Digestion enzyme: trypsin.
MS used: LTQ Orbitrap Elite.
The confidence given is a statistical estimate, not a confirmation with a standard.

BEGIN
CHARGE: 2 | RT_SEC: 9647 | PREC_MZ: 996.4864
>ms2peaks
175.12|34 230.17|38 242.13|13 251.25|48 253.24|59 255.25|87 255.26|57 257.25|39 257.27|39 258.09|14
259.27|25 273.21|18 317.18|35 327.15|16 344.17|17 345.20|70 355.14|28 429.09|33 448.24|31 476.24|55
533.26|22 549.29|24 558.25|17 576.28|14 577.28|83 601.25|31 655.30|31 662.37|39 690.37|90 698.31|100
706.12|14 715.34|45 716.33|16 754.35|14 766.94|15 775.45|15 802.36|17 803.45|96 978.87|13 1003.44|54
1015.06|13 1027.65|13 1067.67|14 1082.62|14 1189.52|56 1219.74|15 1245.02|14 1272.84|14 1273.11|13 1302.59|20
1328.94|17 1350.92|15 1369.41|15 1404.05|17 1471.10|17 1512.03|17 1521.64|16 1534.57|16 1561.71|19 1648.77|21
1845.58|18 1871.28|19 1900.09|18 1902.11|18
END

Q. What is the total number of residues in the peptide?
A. 15 residues long.

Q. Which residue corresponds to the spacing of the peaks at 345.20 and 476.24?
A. The gap comes to 131.04. The residue that fits is methionine (M), residue mass 131.04.

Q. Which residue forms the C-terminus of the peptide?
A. Arginine (R).

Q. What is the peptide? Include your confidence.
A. (tmt)-DMTLLWGSGSPPC(cam)WR [99%]

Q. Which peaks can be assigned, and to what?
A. 175.12: y1, 230.17: whole tag, 258.09: internal-PC(cam), 344.17: y2-17, 345.20: b1, 355.14: internal-PPC(cam), 448.24: a2, 476.24: b2, 549.29: a3, 577.28: b3, 601.25: y4-17, 662.37: a4, 690.37: b4, 698.31: y5-17, 715.34: y5, 775.45: a5, 802.36: y6, 803.45: b5, 1003.44: y9, 1189.52: y10, 1302.59: y11

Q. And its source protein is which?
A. Glutathione S-transferase rho (A0A3Q2E7M0), residues 4 to 18 (other genes whose proteins hold it: 1).

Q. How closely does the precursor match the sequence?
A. The calculated m/z comes out at 996.4871, for an error of -0.7 ppm.